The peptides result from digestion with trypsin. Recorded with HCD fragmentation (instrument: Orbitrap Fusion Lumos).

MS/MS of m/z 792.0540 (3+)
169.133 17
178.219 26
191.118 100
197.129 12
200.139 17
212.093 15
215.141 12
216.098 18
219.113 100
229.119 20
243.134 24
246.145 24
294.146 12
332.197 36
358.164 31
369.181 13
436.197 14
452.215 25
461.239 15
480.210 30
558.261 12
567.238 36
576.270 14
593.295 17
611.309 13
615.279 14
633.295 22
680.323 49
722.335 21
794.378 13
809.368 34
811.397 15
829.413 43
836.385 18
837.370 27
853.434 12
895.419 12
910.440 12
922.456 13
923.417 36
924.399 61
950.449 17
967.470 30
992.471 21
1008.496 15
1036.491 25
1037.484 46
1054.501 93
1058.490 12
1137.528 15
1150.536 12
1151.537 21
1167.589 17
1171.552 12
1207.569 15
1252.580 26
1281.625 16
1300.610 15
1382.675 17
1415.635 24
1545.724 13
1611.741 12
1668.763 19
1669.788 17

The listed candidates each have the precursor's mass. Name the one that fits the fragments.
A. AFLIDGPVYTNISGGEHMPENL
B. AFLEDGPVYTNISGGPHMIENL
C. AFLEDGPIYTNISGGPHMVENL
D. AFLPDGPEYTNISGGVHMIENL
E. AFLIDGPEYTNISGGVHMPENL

It is B, AFLEDGPVYTNISGGPHMIENL.

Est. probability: 0.99
Peak annotations: 246.145: y(2) +NL, 853.434: y(7), 910.440: y(8) +G, 967.470: y(9) +G, 1054.501: y(10) +S, 1167.589: y(11) +I, 1281.625: y(12) +N, 1382.675: y(13) +T, 1545.724: y(14) +Y, 219.113: b(2) +AF, 332.197: b(3) +L, 461.239: b(4) +E, 576.270: b(5) +D, 633.295: b(6) +G, 829.413: b(8) +PV, 992.471: b(9) +Y, 1207.569: b(11) +TN, 229.119: y(2)-NH3, 358.164: y(3)-NH3, 836.385: y(7)-NH3, 950.449: y(9)-NH3, 1036.491: y(10)-H2O, 1037.484: y(10)-NH3, 558.261: b(5)-H2O, 615.279: b(6)-H2O, 811.397: b(8)-H2O, 191.118: a(2), 169.133: int(PV-CO), 197.129: int(PV), 215.141: int(LE-CO), 216.098: int(TN), 243.134: int(LE), 722.335: int(PHMIEN)